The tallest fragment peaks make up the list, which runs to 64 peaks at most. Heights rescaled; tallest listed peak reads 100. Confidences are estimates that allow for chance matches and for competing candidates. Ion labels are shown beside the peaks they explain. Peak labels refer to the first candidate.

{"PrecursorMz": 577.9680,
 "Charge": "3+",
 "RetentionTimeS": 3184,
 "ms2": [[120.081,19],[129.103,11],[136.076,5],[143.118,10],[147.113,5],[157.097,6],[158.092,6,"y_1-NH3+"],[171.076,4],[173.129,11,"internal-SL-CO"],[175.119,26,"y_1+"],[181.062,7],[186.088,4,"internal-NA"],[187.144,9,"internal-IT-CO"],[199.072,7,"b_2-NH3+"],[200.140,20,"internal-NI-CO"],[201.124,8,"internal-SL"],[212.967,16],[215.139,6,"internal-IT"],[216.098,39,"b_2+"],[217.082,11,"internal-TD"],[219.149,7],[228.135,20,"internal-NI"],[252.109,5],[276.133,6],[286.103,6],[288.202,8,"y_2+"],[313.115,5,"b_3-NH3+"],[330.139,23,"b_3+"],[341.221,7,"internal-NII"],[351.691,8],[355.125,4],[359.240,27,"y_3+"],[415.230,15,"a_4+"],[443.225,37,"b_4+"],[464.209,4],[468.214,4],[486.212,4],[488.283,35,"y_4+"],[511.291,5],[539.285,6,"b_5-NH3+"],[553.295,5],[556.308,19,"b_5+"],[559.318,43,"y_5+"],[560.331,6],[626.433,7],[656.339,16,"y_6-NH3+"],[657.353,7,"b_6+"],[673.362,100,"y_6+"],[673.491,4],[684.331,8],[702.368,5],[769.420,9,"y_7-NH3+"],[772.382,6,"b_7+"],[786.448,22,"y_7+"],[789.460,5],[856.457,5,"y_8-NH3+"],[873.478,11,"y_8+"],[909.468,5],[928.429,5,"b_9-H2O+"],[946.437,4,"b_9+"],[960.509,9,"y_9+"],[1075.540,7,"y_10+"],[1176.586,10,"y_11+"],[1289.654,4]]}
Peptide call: SQNIITDSSLNAEAIR, probability 0.99
Mods: none
Molecular formula: C71H122N22O28
Share of listed intensity explained: 77%
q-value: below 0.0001
Protein match: Spectrin beta chain (SPTBN1, A0A3Q1MXU7)
Position in protein: 1548-1563
Species: Bos taurus
Measured neutral mass: 1730.882 Da
Order taken from the database: S1-Q2

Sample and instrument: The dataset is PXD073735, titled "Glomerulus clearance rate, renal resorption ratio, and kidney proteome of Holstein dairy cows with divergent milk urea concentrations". Sample source (organism): Bos taurus. Proteolysis was carried out with trypsin. Instrument = Q Exactive HF.